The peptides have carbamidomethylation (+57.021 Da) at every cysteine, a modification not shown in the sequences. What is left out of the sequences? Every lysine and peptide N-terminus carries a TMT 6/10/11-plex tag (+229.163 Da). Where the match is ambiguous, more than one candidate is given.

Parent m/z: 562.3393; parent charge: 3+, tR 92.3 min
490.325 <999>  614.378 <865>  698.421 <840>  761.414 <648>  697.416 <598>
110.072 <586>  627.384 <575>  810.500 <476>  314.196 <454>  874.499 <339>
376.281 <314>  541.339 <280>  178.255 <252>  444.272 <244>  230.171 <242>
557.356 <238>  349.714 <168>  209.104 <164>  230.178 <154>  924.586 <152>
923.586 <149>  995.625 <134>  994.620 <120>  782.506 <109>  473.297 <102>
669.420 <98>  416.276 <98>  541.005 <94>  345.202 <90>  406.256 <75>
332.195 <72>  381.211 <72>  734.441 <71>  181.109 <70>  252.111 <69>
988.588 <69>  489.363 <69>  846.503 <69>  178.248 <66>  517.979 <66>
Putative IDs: {"DVLGM[+15.9949]LIAHNK": "good, 90%"}
Modifications: oxidation on M5
Chemical formula: C69[13C]8H131N17[15N]2O20S
Theoretical neutral mass: 1683.9748 Da
Share of listed intensity explained: 87%
From protein: 60 kDa chaperonin (Dhaf_0735, B8FW13)
Location: 247-257
Taxon: Desulfitobacterium hafniense
Precursor neutral mass: 1683.996 Da
Peak identities: immonium H (110.072), internal-AH-CO (181.109), internal-AH (209.104), whole tag (230.171), internal-HN (252.111), y(3)^2 (314.196), b(1) (345.202), y(4)^2 (349.714), y(1) (376.281), y(5)^2 (406.256), a(2) (416.276), b(2) (444.272), y(2)-NH3 (473.297), y(2) (490.325), precursor-CH4SO^3 (541.005), b(3) (557.356), b(4) (614.378), y(3) (627.384), b(5)-CH4SO (697.416), y(4) (698.421), b(5) (761.414), b(6)-CH4SO (810.500), a(6) (846.503), b(6) (874.499), b(7)-CH4SO (923.586), y(6) (924.586), b(8)-CH4SO (994.620), b(8)-CH4SO 13C (995.625)

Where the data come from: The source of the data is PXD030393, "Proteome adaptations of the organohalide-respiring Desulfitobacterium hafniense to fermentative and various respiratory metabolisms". The sample is from Desulfitobacterium hafniense DCB-2. Conditions of this sample: strain: DCB-2; material: cells; extract: OFF-Gel peptide fraction; fraction: 09. The peptides come from proteins digested with trypsin. Fragmentation by HCD; spectra measured on Orbitrap Fusion Lumos.